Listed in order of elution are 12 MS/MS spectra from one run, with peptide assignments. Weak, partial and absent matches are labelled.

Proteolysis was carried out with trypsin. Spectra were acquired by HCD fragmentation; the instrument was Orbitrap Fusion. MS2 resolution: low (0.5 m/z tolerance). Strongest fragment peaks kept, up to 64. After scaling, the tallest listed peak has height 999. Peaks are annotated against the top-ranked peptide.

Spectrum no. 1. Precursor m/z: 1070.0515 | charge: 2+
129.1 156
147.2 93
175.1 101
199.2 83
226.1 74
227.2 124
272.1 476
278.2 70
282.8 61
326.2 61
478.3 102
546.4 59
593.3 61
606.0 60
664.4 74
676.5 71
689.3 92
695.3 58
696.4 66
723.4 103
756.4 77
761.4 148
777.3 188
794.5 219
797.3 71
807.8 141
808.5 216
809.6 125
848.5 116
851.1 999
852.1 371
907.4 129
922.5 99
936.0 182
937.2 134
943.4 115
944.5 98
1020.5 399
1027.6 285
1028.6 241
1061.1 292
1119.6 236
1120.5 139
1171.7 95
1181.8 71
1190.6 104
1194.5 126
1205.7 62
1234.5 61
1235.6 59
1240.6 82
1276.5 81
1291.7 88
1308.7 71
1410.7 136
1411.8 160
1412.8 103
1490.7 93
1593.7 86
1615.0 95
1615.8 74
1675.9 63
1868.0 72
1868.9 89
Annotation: y1+ +K 147.2, y2+ +M 278.2, y4+ +TV 478.3, y11+ 1119.6, y12+ +D 1234.5, y13+ +G 1291.7, y19+ 1868.0, b2+ +RN[Deamidated] 272.1, b6+ 664.4, b7+ +I 777.3, b8+ +A 848.5, b10+ +GD 1020.5, b12+ +GQ 1205.7, b13+ +A 1276.5, b14++ +T 689.3, b15+ +L 1490.7, a1+ or y1-H2O+ 129.1, precursor-H2O++ 1061.1, y11+ iso1 1120.5, y12+ iso1 1235.6, y19+ iso1 1868.9
What it could be:
  RN[Deamidated]GHVVIAGDGQATLGNTVMK [good, 95%]

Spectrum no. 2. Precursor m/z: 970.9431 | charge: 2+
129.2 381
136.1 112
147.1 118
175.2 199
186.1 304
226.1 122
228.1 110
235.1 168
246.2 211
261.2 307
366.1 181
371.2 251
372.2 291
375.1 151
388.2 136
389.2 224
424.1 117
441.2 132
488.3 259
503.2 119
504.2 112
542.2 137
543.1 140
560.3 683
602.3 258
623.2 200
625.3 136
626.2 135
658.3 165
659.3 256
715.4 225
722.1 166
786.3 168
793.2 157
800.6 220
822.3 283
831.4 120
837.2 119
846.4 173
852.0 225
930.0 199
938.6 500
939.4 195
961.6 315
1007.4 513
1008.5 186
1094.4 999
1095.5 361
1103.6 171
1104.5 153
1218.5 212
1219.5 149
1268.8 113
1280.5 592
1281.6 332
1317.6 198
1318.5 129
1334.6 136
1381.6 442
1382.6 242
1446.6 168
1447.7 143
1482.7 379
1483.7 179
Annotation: y1+ +K 147.1, y2+ +N 261.2, y3+ +Q 389.2, y4+ +V 488.3, y5+ +N 602.3, y6+ +L 715.4, y7+ +M 846.4, y9+ +EQ[Deamidated] 1104.5, y10+ +D 1219.5, y12+ +EV 1447.7, b2+ +M[Oxidation]S 235.1, b3+ +M 366.1, b5+ +KE 623.2, b7+ +VD 837.2, y1-H2O+ 129.2, y3-H2O+ 371.2, y3-NH3+ 372.2, precursor-H2O++ 961.6
What it could be:
  M[Oxidation]SMKEVDEQ[Deamidated]MLNVQNK [good, 85%]
  MSM[Oxidation]KEVDEQ[Deamidated]MLNVQNK [speculative, 10%]
  M[Oxidation]SMKEVDEQMLNVQNK picked at isotope +1 [speculative, 5%]

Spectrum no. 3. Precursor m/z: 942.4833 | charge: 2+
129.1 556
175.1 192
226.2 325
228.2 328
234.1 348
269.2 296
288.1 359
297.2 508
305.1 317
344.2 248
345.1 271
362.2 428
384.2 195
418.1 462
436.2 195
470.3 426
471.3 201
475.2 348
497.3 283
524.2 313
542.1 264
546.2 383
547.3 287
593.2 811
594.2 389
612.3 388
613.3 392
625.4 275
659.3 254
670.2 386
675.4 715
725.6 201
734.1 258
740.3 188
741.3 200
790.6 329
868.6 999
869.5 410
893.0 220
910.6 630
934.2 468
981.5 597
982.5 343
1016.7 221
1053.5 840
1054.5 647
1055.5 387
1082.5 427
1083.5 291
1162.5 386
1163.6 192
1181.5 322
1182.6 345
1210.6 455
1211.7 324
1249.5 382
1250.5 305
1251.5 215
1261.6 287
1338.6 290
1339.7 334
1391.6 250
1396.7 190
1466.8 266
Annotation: y3+ +N[Deamidated]GN 305.1, y4+ +L 418.1, y5+ +Q 546.2, b4+ 384.2, b5+ +I 497.3, b6+ +D 612.3, b7+ +Q 740.3, b8+ +Q 868.6, b9+ +L 981.5, b10+ +T 1082.5, b11+ +Q 1210.6, b12+ +Q 1338.6, b13+ +Q 1466.8, b13++ 734.1, b14++ +L 790.6, b8+ iso1 869.5, b9+ iso1 982.5, b10+ iso1 1083.5, b11+ iso1 1211.7
What it could be:
  GRVAIDQQLTQQQLN[Deamidated]GN [tentative, 60%]
  GRVAIDQQLTQQQLNGN[Deamidated] [speculative, 35%]
Localization is not certain.

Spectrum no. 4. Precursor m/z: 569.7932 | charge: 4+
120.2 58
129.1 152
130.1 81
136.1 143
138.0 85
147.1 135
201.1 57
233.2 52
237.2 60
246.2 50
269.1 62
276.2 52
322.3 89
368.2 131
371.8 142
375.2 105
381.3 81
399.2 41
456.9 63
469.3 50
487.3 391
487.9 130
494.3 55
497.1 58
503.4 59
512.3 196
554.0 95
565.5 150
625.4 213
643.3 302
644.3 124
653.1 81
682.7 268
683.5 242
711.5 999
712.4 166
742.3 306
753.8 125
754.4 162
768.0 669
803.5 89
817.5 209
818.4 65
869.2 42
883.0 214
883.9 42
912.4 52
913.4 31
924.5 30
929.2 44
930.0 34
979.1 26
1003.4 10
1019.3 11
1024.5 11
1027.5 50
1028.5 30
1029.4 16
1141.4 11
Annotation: y1+ +K 147.1, y2+ +E 276.2, y3+ +V 375.2, y4+ +H 512.3, y5+ +M 643.3, y5++ 322.3, y6+ +V 742.3, y6++ 371.8, y8+ +GL 912.4, y8++ 456.9, y9+ +D 1027.5, b6++ 381.3, b8++ +PD 487.3, b10++ +YL 625.4, b11++ +D 682.7, b12++ +G 711.5, b13++ +L 768.0, b14++ +V 817.5, b15++ +M 883.0, y1-H2O+ 129.1, y4-H2O+ 494.3, b3-NH3+ 368.2, precursor-H2O++++ 565.5, immonium F 120.2, immonium Y 136.1, y5+ iso1 644.3, y8+ iso1 913.4, y9+ iso1 1028.5
What it could be:
  [Acetyl]-RDATFKPDYLDGLVMHVEK [fair, 75%]
  another sequence or form [speculative, 25%]

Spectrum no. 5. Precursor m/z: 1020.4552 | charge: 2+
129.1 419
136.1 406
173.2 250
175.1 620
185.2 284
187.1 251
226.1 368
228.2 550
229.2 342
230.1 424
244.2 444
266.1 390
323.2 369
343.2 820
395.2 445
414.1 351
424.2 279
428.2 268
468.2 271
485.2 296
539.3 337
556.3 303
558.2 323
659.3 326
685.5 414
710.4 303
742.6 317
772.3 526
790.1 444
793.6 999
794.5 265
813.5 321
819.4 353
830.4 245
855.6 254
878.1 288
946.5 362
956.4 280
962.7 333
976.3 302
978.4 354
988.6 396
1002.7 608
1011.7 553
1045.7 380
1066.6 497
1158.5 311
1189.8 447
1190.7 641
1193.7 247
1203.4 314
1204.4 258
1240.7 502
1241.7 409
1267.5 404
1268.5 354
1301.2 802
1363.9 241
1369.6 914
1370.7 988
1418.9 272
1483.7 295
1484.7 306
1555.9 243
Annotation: y1+ +R 175.1, y7+ 819.4, y8++ +D 468.2, y10+ +WM[Oxidation] 1267.5, y15++ 956.4, b2+ +AG 129.1, b3+ +H 266.1, b4+ +E 395.2, b5+ +Y 558.2, b6+ +T 659.3, b7+ +L 772.3, immonium Y 136.1, y10+ iso1 1268.5
What it could be:
  AGHEYTLWM[Oxidation]DGEEVMVR picked at isotope +1 [good, 90%]
  AGHEYTLW[Oxidation]MDGEEVMVR picked at isotope +1 [speculative, 5%]
Localization is not certain.

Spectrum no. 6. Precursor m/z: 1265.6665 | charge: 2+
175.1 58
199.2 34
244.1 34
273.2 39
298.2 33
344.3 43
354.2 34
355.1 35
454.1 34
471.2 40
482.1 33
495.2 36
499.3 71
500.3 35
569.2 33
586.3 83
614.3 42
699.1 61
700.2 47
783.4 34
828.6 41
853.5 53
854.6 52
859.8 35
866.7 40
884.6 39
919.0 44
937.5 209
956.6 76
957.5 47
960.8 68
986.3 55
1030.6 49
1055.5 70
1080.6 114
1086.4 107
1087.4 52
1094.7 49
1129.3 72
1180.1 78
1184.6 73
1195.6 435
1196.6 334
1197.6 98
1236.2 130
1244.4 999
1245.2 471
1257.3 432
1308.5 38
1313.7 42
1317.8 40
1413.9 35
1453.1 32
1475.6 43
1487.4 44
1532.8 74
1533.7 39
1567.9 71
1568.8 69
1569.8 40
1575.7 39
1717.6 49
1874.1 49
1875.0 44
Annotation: y1+ +R 175.1, y4+ +PNL 499.3, y5+ +S 586.3, y7+ +EI 828.6, y8+ +Q 956.6, y10+ +EV 1184.6, y13+ +GYK 1532.8, y17+ 1874.1, y17++ 937.5, y19++ +AD 1030.6, y22++ +TVV 1180.1, b2+ +K[Carbamyl]T 273.2, b4+ +VV 471.2, y4-NH3+ 482.1, y5-NH3+ 569.2, b3-H2O+ 354.2, b3-NH3+ 355.1, b4-NH3+ 454.1, b9-NH3+ 853.5, a3+ 344.3, y8+ iso1 957.5, y13+ iso1 1533.7, y17+ iso1 1875.0
What it could be:
  K[Carbamyl]TVVADGVGQGYKEVQEISPNLR [good, 85%]
  [Carbamyl]-KTVVADGVGQGYKEVQEISPNLR [speculative, 5%]
Localization is not certain.

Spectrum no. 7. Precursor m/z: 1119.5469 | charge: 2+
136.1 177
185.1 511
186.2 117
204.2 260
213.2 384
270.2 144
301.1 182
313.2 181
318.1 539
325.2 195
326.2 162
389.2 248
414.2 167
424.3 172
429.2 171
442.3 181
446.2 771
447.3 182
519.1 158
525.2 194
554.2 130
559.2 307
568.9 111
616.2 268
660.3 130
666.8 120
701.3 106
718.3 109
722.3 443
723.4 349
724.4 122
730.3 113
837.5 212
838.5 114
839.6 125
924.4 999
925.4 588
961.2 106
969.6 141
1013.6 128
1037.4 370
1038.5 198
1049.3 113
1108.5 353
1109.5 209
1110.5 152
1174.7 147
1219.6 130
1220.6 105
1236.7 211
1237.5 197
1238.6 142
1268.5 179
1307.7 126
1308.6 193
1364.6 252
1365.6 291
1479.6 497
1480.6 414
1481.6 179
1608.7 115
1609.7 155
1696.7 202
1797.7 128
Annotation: y2+ +GK 204.2, y3+ +N 318.1, y4+ +A 389.2, y5+ +G 446.2, y6+ +L 559.2, y7+ +Y 722.3, y8+ +D 837.5, y9+ +S 924.4, y10+ +I 1037.4, y11+ +A 1108.5, y12+ +Q 1236.7, y13+ +A 1307.7, y14+ +G 1364.6, y15+ +N[Deamidated] 1479.6, y16+ +E 1608.7, y21++ 1013.6, b2+ +VI 213.2, b3+ +G 270.2, b5+ +TA 442.3, y3-NH3+ 301.1, y5-NH3+ 429.2, y12-NH3+ 1219.6, b5-H2O+ 424.3, b6-H2O+ 525.2, a2+ 185.1, a5+ 414.2, immonium Y 136.1, y5+ iso1 447.3, y8+ iso1 838.5, y9+ iso1 925.4, y10+ iso1 1038.5, y11+ iso1 1109.5, y12-NH3+ iso1 1220.6, y12+ iso1 1237.5, y15+ iso1 1480.6
What it could be:
  VIGTATSEN[Deamidated]GAQAISDYLGANGK [good, 85%]
  VIGTATSENGAQ[Deamidated]AISDYLGANGK [speculative, 10%]
Localization is not certain.

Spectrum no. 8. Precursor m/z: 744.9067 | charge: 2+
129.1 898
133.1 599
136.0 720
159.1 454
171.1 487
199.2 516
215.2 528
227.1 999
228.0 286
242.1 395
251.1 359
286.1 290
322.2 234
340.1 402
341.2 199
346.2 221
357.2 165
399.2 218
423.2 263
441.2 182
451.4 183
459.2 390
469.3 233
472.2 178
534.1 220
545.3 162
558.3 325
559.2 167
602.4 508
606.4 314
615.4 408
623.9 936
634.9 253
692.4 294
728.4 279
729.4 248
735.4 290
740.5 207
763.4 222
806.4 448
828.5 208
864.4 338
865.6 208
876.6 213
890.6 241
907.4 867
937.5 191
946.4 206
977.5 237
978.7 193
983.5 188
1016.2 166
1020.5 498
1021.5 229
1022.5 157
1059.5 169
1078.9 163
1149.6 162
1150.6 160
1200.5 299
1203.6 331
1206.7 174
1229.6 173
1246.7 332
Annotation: y2+ +K[Carbamyl]R 346.2, y3+ +I 459.2, y4+ +F 606.4, y5+ +E 735.4, y6+ +A 806.4, y7+ +T 907.4, y8+ +L 1020.5, y9+ +E 1149.6, y10+ +P 1246.7, y10++ 623.9, b3+ +ELP 340.1, b4+ +E 469.3, y10-NH3+ 1229.6, b3-H2O+ 322.2, a2+ 215.2, a4+ or y3-H2O+ 441.2, y8+ iso1 1021.5
What it could be:
  ELPELTAEFIK[Carbamyl]R [good, 90%]

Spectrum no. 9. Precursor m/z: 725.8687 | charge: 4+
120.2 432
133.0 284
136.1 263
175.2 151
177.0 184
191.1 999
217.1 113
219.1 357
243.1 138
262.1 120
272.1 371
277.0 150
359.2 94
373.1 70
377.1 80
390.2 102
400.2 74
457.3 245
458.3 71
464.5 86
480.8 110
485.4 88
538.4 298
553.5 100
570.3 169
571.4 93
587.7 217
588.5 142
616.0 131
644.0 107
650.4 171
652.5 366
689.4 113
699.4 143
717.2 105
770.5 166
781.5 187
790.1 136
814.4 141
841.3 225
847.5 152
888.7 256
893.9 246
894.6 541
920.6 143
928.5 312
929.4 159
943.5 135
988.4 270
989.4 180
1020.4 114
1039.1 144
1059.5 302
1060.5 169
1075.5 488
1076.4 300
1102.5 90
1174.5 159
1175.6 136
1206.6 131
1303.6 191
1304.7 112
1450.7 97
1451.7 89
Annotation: y1+ +R 175.2, y2+ +P 272.1, y3+ +K 400.2, y4+ +G 457.3, y5+ +L 570.3, y6+ +E 699.4, y7+ +D 814.4, y8+ +N 928.5, y9+ +F 1075.5, y9++ 538.4, y10+ +V 1174.5, y11+ +E 1303.6, y12+ +F 1450.7, y13++ +Q 790.1, y15++ +FN 920.6, y24+++ 894.6, b2+ +AF 219.1, b4+ +GT 377.1, b10+ 988.4, b11+ +A 1059.5, b12+ +F 1206.6, b4-H2O+ 359.2, a2+ 191.1, y11++ or b13-NH3++ 652.5, immonium F 120.2, y4+ iso1 458.3, y8+ iso1 929.4, b10+ iso1 989.4, b11+ iso1 1060.5, y9+ iso1 1076.4, y10+ iso1 1175.6, y11+ iso1 1304.7, y12+ iso1 1451.7
What it could be:
  AFGTGIRN[Deamidated]GLAFNQFEVFNDELGKPR picked at isotope +2 [good, 90%]

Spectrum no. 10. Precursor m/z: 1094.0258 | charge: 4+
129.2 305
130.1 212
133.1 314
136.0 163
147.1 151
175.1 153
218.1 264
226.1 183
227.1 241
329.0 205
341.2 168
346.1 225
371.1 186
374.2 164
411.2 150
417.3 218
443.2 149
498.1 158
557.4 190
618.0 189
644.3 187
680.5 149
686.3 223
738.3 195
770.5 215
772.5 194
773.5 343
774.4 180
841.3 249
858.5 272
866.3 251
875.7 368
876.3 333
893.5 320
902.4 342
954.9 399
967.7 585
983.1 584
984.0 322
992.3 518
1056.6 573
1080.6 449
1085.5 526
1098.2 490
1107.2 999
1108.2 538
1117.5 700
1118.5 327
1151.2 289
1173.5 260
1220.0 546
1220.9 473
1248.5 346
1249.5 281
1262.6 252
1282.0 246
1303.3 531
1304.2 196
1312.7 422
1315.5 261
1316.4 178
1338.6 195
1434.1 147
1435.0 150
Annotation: y1+ +K 147.1, y2+ +A 218.1, y3+ +Q 346.1, y4+ +A 417.3, y6+ +LN 644.3, y7+ +E 773.5, y8+ +E 902.4, y10+ +SQ 1117.5, y11+ +M 1248.5, y17++ 967.7, y19++ +PE 1080.6, b4+ 371.1, b6+ +GE 557.4, b18++ 954.9, b19++ +G 983.1, b20++ +F 1056.6, b21++ +T 1107.2, b23++ +PE 1220.0, b27++ 1434.1, y1-H2O+ 129.2, b21-H2O++ 1098.2, b25-H2O++ 1303.3, y7+ iso1 774.4, y10+ iso1 1118.5, y11+ iso1 1249.5
What it could be:
  VLGTGEKPAWHFTPDVTAGFTPEPSPFEQMSQEELNAQAK picked at isotope +1 [fair, 80%]
  another sequence or form [speculative, 20%]

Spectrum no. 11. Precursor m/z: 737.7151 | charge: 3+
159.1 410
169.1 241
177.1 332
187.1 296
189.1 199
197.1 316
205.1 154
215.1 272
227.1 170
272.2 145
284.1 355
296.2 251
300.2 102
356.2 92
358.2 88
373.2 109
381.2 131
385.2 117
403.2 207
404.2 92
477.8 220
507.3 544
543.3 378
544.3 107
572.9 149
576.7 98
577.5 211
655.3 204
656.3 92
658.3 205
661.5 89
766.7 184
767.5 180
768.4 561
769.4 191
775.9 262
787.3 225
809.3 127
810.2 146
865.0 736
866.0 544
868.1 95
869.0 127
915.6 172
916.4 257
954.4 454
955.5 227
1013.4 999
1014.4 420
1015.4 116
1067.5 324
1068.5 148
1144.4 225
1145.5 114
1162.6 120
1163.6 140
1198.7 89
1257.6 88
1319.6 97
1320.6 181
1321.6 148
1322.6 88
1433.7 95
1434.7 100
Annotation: y2+ +PR 272.2, y3+ +T 373.2, y3++ 187.1, y5+ +GI 543.3, y6+ +N[Deamidated] 658.3, y7+ +E 787.3, y8+ +E 916.4, y9+ +P 1013.4, y9++ 507.3, y10+ +M 1144.4, y10++ 572.9, y11+ +I 1257.6, b5+ 655.3, b6+ +I 768.4, b7+ +W 954.4, b7++ 477.8, b8+ +I 1067.5, b9+ +M 1198.7, y15-H2O++ 915.6, immonium W 159.1, y5+ iso1 544.3, b5+ iso1 656.3, b6+ iso1 769.4, b7+ iso1 955.5, y9+ iso1 1014.4, b8+ iso1 1068.5, y10+ iso1 1145.5
What it could be:
  LHLYQIWIMPEEN[Deamidated]GITPR [firm, 98%]

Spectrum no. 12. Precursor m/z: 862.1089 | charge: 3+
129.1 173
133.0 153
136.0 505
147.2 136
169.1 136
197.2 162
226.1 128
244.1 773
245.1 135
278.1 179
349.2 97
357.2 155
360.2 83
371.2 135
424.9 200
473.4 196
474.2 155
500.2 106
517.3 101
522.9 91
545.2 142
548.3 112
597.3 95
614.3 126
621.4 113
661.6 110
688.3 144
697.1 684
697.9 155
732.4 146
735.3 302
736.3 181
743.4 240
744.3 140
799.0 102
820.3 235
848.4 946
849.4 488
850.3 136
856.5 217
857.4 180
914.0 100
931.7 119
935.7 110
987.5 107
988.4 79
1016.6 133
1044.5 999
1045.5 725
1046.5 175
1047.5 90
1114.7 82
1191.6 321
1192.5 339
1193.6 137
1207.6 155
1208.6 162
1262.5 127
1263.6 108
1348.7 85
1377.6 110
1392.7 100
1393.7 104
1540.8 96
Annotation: y1+ +K 147.2, y2+ +P 244.1, y3+ +I 357.2, y5+ +QE 614.3, y6+ +E 743.4, y7+ +I 856.5, y8+ +M 987.5, y9+ +G 1044.5, y9++ 522.9, y10+ +F 1191.6, y11+ +A 1262.5, y14++ +VYN 820.3, b3+ +RTI 371.2, b5+ +SY 621.4, b10+ 1208.6, b12+ +NA 1393.7, b12++ 697.1, b13+ +F 1540.8, b19++ 1114.7, y2-H2O+ 226.1, y5-NH3+ 597.3, b12-H2O++ 688.3, a1+ or y1-H2O+ 129.1, immonium Y 136.0, y6+ iso1 744.3, y8+ iso1 988.4, y11+ iso1 1263.6
What it could be:
  RTISYN[Deamidated]LPVYNAFGMIEQEIPK [speculative, 25%]
  RTISYNLPVYNAFGMIEQ[Deamidated]EIPK [speculative, 20%]
  RTISYNLPVYN[Deamidated]AFGMIEQEIPK [speculative, 15%]
  another sequence or form [tentative, 40%]
Localization is not certain.